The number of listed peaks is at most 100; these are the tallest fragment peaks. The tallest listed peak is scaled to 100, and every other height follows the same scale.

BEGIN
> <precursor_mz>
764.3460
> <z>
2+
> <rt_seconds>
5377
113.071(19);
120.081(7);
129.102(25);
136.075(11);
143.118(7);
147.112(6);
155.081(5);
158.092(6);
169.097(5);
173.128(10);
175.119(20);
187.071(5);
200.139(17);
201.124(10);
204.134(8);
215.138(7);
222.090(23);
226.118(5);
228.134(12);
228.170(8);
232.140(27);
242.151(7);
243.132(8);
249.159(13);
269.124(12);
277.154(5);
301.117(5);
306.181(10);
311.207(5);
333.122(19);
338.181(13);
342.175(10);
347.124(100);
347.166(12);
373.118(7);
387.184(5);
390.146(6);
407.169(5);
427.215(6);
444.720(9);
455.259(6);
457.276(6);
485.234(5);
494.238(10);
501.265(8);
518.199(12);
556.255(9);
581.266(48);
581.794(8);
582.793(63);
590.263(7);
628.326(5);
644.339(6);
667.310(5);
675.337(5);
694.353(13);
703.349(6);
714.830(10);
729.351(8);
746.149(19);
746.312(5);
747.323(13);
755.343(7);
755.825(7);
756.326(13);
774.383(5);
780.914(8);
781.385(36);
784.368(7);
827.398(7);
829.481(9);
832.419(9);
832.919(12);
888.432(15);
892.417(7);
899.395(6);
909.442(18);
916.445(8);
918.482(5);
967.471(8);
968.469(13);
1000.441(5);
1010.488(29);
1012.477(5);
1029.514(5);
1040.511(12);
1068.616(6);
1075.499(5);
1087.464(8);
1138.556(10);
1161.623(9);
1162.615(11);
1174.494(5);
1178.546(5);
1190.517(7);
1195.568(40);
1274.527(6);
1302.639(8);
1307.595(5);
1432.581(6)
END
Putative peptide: (cam)-M(ox)QGQTQSISFDGR - 0.70
Observed mass: 1526.677 Da
Ion assignments: imm F (120.081) | y1-NH3 (158.092) | y1 (175.119) | y2 (232.140) | b2-CH4SO (269.124) | b2 (333.122) | y3 (347.166) | b3-NH3 (373.118) | b3 (390.146) | y4 (494.238) | b4 (518.199) | y5 (581.266) | y6 (694.353) | prec-H2O^2 (755.343) | prec-NH3^2 (755.825) | prec-NH3^2 isotope (756.326) | y7 (781.385) | y8-NH3 (892.417) | y8 (909.442) | y9 (1010.488) | y10 (1138.556) | y11-NH3 (1178.546) | y11 (1195.568)

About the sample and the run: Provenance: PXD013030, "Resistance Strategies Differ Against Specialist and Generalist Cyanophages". Sample details: organism: Synechococcus; treatment: cyanophage infection. Proteins were digested with trypsin. MS2 spectra: HCD, acquired on Q Exactive.